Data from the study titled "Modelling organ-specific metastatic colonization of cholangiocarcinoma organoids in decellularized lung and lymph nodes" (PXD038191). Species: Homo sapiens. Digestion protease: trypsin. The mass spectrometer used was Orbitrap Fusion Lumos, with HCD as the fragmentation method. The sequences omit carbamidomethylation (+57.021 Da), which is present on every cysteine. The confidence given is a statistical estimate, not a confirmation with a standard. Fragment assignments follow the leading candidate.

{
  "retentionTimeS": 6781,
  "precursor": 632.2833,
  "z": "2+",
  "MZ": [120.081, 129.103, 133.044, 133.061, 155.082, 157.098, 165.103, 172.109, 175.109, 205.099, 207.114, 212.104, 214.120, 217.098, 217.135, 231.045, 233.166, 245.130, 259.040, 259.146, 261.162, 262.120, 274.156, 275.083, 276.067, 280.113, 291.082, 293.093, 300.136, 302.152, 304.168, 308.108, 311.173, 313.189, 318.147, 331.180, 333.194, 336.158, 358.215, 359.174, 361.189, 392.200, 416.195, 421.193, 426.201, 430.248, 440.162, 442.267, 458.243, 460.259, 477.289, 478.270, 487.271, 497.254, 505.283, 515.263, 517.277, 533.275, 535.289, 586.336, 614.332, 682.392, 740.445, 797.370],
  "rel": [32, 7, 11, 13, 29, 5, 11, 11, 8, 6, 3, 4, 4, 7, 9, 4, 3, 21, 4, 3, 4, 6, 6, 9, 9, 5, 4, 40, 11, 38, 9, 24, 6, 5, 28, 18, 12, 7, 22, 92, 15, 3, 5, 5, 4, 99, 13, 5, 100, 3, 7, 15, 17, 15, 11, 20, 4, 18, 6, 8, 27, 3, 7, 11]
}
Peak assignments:
* 120.081 = imm(F)
* 133.044 = imm(C(cam))
* 133.061 = y1
* 207.114 = a2
* 217.098 = b2-H2O
* 275.083 = y2-H2O
* 276.067 = y2-NH3
* 293.093 = y2
* 318.147 = b3-H2O
* 336.158 = b3
* 440.162 = y3
* 797.370 = y6
Peptide call: FSTMPFLFCN
Confidence: 0.99
Chemical formula: C59H82N12O15S2
Calculated mass: 1262.5464 Da
Precursor mass error: +4.5 ppm
Share of listed intensity explained: 19%
Organism: Homo sapiens
Measured neutral mass: 1262.552 Da
Termini: one end was not made by the enzyme
Order not shown by the fragments: F1-T3, P5-L7